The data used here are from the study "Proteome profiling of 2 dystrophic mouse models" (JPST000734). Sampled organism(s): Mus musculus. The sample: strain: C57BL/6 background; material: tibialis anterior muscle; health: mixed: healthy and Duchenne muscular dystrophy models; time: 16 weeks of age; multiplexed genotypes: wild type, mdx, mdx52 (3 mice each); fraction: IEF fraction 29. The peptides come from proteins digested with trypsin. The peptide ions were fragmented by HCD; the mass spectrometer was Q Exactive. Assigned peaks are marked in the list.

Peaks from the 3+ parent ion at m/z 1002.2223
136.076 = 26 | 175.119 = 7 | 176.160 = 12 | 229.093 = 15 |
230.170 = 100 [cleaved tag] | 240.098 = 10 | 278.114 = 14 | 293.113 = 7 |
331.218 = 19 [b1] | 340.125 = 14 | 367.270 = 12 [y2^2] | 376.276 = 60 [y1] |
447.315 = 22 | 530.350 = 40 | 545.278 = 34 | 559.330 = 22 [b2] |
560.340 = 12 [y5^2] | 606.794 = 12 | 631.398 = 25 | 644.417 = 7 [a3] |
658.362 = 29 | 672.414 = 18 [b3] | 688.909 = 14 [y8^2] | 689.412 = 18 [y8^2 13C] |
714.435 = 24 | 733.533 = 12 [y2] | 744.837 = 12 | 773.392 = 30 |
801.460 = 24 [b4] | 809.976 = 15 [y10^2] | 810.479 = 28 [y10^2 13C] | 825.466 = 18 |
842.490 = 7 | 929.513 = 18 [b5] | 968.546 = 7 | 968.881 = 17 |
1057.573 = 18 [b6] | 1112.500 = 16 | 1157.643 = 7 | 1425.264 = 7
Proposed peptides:
1. (tmt)-TK(succ)LEQQVDDLEGSLEQEK(tmt)K(tmt) (confidence 0.90)
Molecular formula: C121[13C]12H221N28[15N]3O46 | Calculated mass: 3003.6221 Da | Explained intensity: 49% | Bonds covered: 11 of 18 | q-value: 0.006 | Observed mass: 3003.645 Da